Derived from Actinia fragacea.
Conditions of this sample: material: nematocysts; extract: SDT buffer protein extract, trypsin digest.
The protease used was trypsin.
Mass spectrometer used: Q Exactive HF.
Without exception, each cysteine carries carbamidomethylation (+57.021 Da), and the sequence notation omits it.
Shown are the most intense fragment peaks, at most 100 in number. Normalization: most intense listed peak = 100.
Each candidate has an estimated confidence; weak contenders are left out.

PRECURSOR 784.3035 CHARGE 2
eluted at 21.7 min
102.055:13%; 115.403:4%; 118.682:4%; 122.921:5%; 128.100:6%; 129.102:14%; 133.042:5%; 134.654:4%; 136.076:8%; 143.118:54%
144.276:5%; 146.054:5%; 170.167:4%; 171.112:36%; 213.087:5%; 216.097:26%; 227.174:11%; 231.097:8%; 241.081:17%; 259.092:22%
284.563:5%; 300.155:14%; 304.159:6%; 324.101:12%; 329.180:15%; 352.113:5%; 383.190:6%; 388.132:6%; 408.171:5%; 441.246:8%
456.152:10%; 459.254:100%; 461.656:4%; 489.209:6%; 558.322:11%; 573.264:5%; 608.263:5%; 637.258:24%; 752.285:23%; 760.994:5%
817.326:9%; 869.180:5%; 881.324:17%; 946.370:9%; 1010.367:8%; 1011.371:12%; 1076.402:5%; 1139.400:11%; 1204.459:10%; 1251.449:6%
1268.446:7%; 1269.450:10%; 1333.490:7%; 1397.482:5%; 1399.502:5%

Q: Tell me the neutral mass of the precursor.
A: It comes to 1566.592 Da, via (m/z − 1.00728) × 2.

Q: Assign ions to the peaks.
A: y_2 +RE = 304.159; y_5 +GEM(ox) = 637.258; y_6 +D = 752.285; y_7 +E = 881.324; y_8 +E = 1010.367; y_9 +E = 1139.400; y_10 +E = 1268.446; y_11 +E = 1397.482; b_2 +GI = 171.112; b_3 +E = 300.155; y_7-CH4SO = 817.326; y_8-CH4SO = 946.370; y_10-CH4SO = 1204.459; y_11-CH4SO = 1333.490; a_2 = 143.118; int(EEE) = 388.132; immonium E = 102.055; y_10 M+1 = 1269.450

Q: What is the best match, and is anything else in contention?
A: GIEEEEEDGEM(ox)RE, firm, 99%